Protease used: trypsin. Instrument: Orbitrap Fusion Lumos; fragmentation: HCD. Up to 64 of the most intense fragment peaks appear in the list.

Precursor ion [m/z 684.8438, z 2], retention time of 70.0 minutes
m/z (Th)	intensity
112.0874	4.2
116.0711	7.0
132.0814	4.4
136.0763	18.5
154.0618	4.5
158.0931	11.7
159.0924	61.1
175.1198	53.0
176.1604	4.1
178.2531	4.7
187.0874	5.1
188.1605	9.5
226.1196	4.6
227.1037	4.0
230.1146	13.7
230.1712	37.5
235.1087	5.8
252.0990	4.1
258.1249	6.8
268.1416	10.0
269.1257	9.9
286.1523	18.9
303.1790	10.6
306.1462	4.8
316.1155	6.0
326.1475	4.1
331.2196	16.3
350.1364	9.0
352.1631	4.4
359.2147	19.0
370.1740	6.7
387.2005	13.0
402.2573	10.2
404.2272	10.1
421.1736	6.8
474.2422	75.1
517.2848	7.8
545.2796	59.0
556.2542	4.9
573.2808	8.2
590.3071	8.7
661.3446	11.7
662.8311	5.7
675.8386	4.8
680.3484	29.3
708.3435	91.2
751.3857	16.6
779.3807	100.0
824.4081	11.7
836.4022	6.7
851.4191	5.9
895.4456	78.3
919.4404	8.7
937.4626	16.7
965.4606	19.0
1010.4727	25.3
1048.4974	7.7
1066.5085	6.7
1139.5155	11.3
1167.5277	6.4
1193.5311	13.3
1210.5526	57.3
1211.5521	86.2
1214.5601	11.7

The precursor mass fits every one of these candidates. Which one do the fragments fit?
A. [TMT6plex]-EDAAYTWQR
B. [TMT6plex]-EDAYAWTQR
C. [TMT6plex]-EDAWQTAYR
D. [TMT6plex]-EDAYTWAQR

[TMT6plex]-EDAYAWTQR, choice B. Matched b and y ions per candidate: 11 for A, 15 for B, 7 for C and 11 for D.

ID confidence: 0.99
Assigned peaks:
R-NH3 immonium 112.0874
Y immonium 136.0763
y(1)-NH3+ 158.0931
W immonium 159.0924
y(1)+ 175.1198
TQ internal 230.1146
tag ion 230.1712
AY internal 235.1087
AW internal 258.1249
y(2)-NH3+ 286.1523
y(2)+ 303.1790
AYA internal 306.1462
a(1)+ 331.2196
DAY internal 350.1364
b(1)+ 359.2147
y(3)-NH3+ 387.2005
y(3)+ 404.2272
DAYA internal 421.1736
b(2)+ 474.2422
a(3)+ 517.2848
b(3)+ 545.2796
y(4)-NH3+ 573.2808
y(4)+ 590.3071
y(5)+ 661.3446
precursor-H2O++ 675.8386
a(4)+ 680.3484
b(4)+ 708.3435
a(5)+ 751.3857
b(5)+ 779.3807
y(6)+ 824.4081
y(7)+ 895.4456
a(6)+ 937.4626
b(6)+ 965.4606
y(8)+ 1010.4727
b(7)-H2O+ 1048.4974
b(7)+ 1066.5085